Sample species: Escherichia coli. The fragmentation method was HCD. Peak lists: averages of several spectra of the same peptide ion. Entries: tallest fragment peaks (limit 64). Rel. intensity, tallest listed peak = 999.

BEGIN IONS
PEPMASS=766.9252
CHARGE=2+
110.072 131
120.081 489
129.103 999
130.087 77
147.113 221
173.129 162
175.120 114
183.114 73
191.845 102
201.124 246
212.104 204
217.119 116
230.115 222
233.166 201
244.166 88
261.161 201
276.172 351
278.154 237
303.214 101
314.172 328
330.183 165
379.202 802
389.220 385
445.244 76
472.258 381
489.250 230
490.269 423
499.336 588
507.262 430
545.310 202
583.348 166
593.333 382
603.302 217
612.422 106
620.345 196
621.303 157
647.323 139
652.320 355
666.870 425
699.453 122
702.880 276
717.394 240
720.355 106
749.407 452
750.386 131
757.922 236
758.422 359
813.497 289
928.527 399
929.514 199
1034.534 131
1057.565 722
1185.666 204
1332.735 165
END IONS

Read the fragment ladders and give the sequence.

Neutral mass 1531.836 Da (precursor m/z 766.9252, 2+).

y ladder as read from the C-terminus, with water plus a proton (19.018) as the base:
y1 147.113: +128.095 = K
y2 303.214: +156.101 = R
y4 499.336: +196.122 = tentatively P + V, order unknown
y5 612.422: +113.086 = L/I
y6 699.453: +87.031 = S
y7 813.497: +114.044 = N
y8 928.527: +115.030 = D
y9 1057.565: +129.038 = E
y10 1185.666: +128.101 = K
y11 1332.735: +147.069 = F
From the end of the y ladder to the whole peptide (MH+): 200.11 = tentatively L/I + S, or T + V, order unknown

b fragments, read from the N-terminus, starting with one proton (1.007):
b2 201.124: +200.117 = tentatively L/I + S, or T + V, order unknown
b(n) 720.355: +519.231 = unidentified residues

The steps fix [200.117 Da]FKEDNSL[196.122 Da]RK, where a mass stands for residues that they leave open. L = Leu or Ile.

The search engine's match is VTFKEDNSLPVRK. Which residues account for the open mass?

200.117 Da is VT, whose residues add up to 200.116.
196.122 Da is PV, whose residues add up to 196.121.
Total: 1531.836 Da calculated, 1531.836 Da from the precursor.

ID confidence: 99%
What each peak is:
120.08  imm F
129.10  y1-H2O
130.09  y1-NH3
147.11  y1
173.13  a2
183.11  b2-H2O
201.12  b2
276.17  FK internal
303.21  y2
330.18  b3-H2O
499.34  y4
593.33  y10^2
612.42  y5
666.87  y11^2
699.45  y6
717.39  y12^2
720.36  b6
757.92  p-H2O^2
758.42  p-NH3^2
813.50  y7
928.53  y8
1057.57  y9
1185.67  y10
1332.74  y11